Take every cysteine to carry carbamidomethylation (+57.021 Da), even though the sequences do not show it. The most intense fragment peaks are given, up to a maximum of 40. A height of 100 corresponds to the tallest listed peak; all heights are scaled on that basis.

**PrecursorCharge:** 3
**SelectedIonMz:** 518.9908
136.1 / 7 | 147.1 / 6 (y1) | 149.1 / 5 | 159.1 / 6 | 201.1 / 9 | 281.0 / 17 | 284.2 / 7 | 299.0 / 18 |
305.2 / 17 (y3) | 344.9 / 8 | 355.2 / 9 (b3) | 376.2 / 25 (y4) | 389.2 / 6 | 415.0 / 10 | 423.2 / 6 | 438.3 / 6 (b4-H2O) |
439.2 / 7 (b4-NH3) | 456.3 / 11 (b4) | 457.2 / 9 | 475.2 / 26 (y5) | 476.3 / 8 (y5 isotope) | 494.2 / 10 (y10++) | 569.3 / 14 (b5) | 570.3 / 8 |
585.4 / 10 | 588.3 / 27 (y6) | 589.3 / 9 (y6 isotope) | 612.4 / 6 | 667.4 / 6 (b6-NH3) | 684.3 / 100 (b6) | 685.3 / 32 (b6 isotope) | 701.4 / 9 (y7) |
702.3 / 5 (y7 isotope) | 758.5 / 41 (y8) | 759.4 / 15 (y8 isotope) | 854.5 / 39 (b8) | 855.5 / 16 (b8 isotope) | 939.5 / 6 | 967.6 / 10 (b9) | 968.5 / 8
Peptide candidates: {"RVVTLDIGLLVAGTK": "99%"}
Mass error: +0.1 ppm
Share of listed intensity explained: 75%
Protein match: ATPase AAA-2 (Tery_2437, Q112C2)
Residues: 237-251

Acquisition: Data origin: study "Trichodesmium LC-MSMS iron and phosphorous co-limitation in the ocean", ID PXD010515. Taxon: Trichodesmium erythraeum IMS101. Sample conditions: strain: IMS101. Digestion protease: trypsin. The measurements were made on Orbitrap Fusion. Expect fragment mass errors of up to 0.5 m/z.